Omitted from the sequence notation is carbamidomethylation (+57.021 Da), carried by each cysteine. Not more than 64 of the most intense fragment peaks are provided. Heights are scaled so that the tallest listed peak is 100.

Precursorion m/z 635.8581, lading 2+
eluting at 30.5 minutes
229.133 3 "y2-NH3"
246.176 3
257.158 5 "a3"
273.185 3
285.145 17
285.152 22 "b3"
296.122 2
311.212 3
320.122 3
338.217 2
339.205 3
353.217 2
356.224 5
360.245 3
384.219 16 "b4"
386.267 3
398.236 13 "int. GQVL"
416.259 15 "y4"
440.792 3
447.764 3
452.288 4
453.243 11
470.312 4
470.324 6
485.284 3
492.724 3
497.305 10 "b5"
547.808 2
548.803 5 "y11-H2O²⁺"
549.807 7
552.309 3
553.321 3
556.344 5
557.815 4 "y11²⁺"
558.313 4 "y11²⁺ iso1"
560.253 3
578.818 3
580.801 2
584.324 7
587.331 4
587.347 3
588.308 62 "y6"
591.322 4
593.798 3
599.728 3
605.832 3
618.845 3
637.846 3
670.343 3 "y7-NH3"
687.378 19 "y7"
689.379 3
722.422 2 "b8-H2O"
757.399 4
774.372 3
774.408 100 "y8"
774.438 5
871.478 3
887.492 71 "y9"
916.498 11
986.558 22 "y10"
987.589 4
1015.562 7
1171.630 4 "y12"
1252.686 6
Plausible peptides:
1. VGQVLSVGDGIAR: very high
Mods: none
Theoretical neutral mass: 1269.7041 Da
Error: -1.9 ppm
Share of listed intensity explained: 66%
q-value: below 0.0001
Precursor neutral mass: 1269.702 Da
Cleavage: one end was not made by the enzyme
Order not shown by the fragments: G8-D9, G10-R13

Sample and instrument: The sample comes from Caulobacter vibrioides NA1000. Conditions of this sample: strain: NA1000; medium: PYE. Protease for the digest: trypsin. The instrument was timsTOF Pro.